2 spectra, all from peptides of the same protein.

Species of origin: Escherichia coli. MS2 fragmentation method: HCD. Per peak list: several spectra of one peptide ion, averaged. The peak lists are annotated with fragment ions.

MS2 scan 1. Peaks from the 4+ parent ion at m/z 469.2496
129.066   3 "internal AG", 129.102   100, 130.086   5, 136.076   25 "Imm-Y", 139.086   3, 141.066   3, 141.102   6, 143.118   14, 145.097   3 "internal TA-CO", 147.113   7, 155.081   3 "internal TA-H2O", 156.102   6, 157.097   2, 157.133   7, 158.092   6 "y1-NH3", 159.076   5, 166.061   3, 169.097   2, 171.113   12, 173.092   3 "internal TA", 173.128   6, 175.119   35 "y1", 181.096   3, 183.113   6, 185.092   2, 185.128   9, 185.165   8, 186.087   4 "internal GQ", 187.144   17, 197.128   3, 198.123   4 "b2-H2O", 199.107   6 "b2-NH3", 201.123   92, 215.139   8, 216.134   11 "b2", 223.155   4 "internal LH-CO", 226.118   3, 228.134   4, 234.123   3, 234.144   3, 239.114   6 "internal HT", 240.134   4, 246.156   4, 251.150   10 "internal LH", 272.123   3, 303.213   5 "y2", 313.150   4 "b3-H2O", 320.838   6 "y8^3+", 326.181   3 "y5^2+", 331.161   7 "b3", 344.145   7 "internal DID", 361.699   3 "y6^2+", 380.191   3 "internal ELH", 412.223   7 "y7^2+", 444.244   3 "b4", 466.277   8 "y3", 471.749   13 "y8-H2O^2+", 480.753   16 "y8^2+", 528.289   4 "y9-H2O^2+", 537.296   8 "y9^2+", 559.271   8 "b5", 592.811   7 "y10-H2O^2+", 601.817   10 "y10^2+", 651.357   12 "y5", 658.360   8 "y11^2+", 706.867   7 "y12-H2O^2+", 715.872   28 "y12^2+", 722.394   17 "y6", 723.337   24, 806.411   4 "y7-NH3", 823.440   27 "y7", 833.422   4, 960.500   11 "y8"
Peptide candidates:
- SKDIDIELHTAGQYKR	99%

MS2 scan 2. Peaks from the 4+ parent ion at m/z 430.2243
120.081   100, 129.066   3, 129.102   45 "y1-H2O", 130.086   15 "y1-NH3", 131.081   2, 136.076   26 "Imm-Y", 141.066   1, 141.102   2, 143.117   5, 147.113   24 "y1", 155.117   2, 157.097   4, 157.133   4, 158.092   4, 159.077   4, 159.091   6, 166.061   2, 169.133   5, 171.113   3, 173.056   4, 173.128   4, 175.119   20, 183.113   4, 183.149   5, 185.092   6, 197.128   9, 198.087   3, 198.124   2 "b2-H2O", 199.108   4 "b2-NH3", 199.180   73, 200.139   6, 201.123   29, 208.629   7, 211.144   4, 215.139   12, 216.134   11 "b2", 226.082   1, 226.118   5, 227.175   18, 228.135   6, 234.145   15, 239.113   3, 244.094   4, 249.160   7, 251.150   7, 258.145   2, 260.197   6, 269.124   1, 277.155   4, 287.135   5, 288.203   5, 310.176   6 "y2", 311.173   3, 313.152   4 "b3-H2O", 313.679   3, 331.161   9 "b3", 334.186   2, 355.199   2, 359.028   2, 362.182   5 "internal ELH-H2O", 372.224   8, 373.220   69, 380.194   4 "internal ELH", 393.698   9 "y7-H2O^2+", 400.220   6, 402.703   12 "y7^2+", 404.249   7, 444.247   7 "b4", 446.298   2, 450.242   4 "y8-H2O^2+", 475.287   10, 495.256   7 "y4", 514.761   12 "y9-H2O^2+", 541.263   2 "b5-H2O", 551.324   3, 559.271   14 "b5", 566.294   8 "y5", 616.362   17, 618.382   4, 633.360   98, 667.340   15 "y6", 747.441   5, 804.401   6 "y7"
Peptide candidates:
- SKDIDIELHTAGQYK	99%

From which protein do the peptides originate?
Probable protease SohB (sohB, P0AG14).

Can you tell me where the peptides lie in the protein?
SKDIDIELHTAGQYK (216-230), SKDIDIELHTAGQYKR (216-231).

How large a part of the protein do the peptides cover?
The peptides cover 16 of the 349 residues, i.e. 5%.